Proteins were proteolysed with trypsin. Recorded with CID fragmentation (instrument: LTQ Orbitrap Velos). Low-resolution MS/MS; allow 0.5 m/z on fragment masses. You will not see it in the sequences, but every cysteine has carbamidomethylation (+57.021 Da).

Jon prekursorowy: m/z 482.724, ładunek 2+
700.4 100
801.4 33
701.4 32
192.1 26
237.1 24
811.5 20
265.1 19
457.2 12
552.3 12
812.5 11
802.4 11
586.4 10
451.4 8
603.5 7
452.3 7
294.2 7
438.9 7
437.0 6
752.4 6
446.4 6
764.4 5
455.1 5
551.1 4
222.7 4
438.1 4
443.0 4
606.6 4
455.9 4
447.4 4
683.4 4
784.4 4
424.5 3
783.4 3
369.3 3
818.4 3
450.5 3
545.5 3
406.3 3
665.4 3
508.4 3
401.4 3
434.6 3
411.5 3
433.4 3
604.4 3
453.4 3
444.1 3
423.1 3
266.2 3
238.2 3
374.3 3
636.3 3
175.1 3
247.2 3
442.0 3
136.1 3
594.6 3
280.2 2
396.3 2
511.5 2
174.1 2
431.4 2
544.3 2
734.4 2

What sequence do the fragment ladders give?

Given a precursor m/z of 482.724 and a charge of 2+, the neutral mass equals 963.433 Da.

y series, reading in from the C-terminus, initial value water plus a proton (19.018):
y2 294.2: +275.2 = a gap consistent with C(+57.02) + D, or F + K/Q, or K/Q + M(+15.99)
y3 457.2: +163.0 = Y
y4 586.4: +129.2 = E
y5 700.4: +114.0 = N
y6 801.4: +101.0 = T
End of the y ladder to MH+: 163.0 = Y

b ladder, starting at 1.007 for a proton, read from the N-terminus:
b2 265.1: +264.1 = a gap consistent with T + Y
b4 508.4: +243.3 = a gap consistent with D + K/Q, or E + N, or G + W, or R + S
b6 818.4: +310.0 = a gap consistent with F + Y, or M(+15.99) + Y
Subtract the last b ion from the whole peptide (MH+, less water): 128.0 = K/Q

Joining the ladders at b 818.4 and y 294.2: 147.2 = F

Record: peptide YTNEYFK, matched; mass 963.434 Da, calculated. These steps cannot tell K from Q.

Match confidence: very high
Ion assignments: 294.2: y2 | 457.2: y3 | 586.4: y4 | 700.4: y5 | 801.4: y6 | 265.1: b2 | 508.4: b4 | 818.4: b6 | 683.4: y5-NH3 | 783.4: y6-H2O | 784.4: y6-NH3 | 247.2: b2-H2O | 237.1: a2 | 701.4: y5 M+1 | 802.4: y6 M+1